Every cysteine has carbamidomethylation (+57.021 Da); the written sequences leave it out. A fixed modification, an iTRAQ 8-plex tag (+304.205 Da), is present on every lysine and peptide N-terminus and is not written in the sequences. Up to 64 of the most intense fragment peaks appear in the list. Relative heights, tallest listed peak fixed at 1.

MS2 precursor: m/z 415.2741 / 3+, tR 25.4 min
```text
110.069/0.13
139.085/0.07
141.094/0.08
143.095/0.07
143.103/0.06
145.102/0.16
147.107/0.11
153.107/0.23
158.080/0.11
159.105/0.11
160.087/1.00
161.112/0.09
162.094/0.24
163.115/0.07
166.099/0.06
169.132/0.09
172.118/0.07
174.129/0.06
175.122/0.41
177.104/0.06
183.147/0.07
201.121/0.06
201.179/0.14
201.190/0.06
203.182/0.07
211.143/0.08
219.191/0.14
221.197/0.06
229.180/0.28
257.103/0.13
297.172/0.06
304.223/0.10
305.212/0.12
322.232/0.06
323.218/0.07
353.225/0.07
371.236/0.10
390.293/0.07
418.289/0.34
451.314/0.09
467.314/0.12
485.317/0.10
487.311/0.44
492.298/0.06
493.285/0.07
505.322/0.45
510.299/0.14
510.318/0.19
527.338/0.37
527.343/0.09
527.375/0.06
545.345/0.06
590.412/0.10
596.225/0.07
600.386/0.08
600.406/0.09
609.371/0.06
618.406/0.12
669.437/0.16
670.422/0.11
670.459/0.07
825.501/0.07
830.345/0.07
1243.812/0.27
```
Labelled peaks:
m/z 505.32: b2
m/z 487.31: b2-H2O
m/z 175.12: y1
m/z 418.29: b1
m/z 510.32: y4-NH3
m/z 305.21: intact tag
m/z 618.41: b3
m/z 590.41: a3
m/z 600.41: b3-H2O
m/z 527.34: y4
m/z 353.23: int(PVR)
m/z 390.29: a1
m/z 609.37: y5-NH3
Matches:
1. LSIVPVRR [confident, 99%]
Modifications: only the fixed ones
Chemical formula: C49[13C]7H102N17[15N]O13
Mass error: -6.0 ppm
Share of listed intensity explained: 29%
Precursor neutral mass: 1242.800 Da

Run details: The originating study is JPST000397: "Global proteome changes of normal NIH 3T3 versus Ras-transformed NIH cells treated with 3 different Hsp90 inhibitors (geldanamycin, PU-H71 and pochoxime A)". This one is from Mus musculus. Sample conditions: material: cultured fibroblast cells; time: 24 h treatment; medium: DMEM with 10% fetal bovine serum; mixed in run: normal NIH-3T3 and Ras-transformed NIH-3T3 cells treated with vehicle (DMSO), geldanamycin, PU-H71 or pochoxime A. The sample was digested using trypsin. The peptides were measured on TripleTOF 5600.